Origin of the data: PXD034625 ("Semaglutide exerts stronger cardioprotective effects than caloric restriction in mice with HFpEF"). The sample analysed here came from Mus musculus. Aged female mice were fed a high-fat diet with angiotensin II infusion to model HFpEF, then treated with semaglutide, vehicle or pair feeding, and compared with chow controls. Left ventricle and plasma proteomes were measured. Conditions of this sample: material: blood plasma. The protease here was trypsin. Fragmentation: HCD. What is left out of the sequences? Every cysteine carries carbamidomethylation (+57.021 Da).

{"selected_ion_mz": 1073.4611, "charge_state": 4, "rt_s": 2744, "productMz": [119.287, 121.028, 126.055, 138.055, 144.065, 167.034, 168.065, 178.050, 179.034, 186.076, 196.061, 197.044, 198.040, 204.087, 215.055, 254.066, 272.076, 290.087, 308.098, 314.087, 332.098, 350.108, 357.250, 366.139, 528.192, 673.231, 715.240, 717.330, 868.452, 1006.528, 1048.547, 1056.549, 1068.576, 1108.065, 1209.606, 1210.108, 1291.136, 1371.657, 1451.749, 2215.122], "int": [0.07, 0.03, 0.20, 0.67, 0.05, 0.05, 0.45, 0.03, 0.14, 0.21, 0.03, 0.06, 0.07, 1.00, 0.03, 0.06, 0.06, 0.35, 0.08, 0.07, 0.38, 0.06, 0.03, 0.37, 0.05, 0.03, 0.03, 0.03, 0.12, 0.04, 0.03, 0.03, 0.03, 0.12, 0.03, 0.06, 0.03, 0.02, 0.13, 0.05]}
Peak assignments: no assignments
Hits: not identified